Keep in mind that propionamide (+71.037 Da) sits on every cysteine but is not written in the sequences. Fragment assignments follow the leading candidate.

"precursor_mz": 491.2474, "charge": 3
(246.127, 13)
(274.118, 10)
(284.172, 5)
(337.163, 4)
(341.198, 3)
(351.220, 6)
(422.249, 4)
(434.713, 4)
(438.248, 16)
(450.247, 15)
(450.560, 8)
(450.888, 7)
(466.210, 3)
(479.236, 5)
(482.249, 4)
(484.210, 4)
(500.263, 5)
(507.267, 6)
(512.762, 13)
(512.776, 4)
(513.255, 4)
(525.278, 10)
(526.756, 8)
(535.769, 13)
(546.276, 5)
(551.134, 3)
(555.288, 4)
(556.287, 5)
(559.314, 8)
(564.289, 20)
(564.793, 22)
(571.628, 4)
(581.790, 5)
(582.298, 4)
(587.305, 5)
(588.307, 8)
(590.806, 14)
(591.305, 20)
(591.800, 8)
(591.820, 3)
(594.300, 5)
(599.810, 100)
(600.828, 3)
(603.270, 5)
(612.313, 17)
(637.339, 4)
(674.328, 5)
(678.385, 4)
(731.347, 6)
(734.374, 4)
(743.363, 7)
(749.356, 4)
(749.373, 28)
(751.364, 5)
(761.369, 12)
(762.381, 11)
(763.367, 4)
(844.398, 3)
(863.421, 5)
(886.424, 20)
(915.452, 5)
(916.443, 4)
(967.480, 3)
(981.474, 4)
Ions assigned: 246.13 (a2) | 274.12 (b2) | 284.17 (y2) | 341.20 (y3) | 434.71 (y8-18(2+)) | 438.25 (y4) | 500.26 (y9(2+)) | 507.27 (y5-18) | 525.28 (y5) | 535.77 (y10(2+)) | 555.29 (y11-18(2+)) | 564.29 (y11(2+)) | 564.79 (y11(2+)+i) | 590.81 (y12-18(2+)) | 591.31 (y12-17(2+)) | 594.30 (y6-18) | 599.81 (y12(2+)) | 612.31 (y6) | 731.35 (y7-18) | 749.37 (y7) | 886.42 (y8)
Suggested sequence: SWAGALHHSSPGHK (confidence 99%)
Elemental formula: C65H94N22O18 | Calculated mass: 1470.7116 Da | Precursor error: +5.9 ppm | Intensity explained: 59% | Backbone bonds with an ion: 11 of 13 | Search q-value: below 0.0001 | Protein: MAP7 domain-containing protein 1 (MAP7D1, Q3KQU3) | Protein's organism: Homo sapiens | Termini: one end was not made by the enzyme | Order not fixed by the main ion series: S1-W2, H13-K14

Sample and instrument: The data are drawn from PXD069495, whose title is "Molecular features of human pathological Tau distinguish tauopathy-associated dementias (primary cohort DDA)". Sample species: Homo sapiens. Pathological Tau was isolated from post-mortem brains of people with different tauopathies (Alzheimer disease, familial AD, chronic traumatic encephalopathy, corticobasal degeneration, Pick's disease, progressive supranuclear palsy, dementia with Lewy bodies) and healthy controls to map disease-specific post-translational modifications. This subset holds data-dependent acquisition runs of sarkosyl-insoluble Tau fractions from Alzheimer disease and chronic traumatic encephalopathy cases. Sample details: material: cerebral cortex; clinical group: chronic traumatic encephalopathy; extract: sarkosyl-insoluble fraction. Proteins were cut into peptides with trypsin. The peptides were measured on timsTOF Pro.